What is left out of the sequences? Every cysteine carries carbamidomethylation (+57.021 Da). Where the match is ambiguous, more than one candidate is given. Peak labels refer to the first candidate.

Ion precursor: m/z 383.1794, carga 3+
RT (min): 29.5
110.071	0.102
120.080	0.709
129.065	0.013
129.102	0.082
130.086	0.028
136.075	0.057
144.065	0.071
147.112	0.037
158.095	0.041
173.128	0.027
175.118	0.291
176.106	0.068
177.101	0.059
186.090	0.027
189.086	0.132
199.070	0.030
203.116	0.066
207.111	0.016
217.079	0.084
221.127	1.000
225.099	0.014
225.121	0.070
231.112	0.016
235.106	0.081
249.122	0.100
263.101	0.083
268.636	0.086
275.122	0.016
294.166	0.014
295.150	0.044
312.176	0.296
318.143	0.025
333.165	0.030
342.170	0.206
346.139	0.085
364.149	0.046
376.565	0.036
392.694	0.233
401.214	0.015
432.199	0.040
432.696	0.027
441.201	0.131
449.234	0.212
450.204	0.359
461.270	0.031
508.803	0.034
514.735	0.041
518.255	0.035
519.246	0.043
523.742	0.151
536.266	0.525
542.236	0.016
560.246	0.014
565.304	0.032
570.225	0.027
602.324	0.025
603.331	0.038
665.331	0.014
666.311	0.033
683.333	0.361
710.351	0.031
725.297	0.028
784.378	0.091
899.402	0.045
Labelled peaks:
y1 +R	175.118
y2 +H	312.176
y3 +H	449.234
y3++	225.121
y4 +S	536.266
y4++	268.636
y5 +F	683.333
y5++	342.170
y6 +T	784.378
y6++	392.694
y7 +D	899.402
y7++	450.204
y8++ +F	523.742
b2 +TF	249.122
b3 +D	364.149
y2-H2O	294.166
y2-NH3	295.150
y4-H2O	518.255
y5-NH3	666.311
y5-H2O++	333.165
y7-H2O++	441.201
y8-H2O++	514.735
b2-H2O	231.112
b3-H2O	346.139
a2	221.127
internal-DT-CO	189.086
internal-DT-H2O	199.070
internal-FS-CO	207.111
internal-DT	217.079
internal-SH	225.099
internal-FS	235.106
internal-FD	263.101
internal-HH	275.122
immonium H	110.071
immonium F	120.080
What it could be: {"TFDTFSHHR": "99%"}
Modifications: none
Elemental formula: C51H70N16O15
Protein: Aldehyde dehydrogenase family 3 member B2 (ALDH3B2, P48448)
Stretches of unproven order: none

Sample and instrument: Taxonomy: Homo sapiens. Fragmentation method: HCD.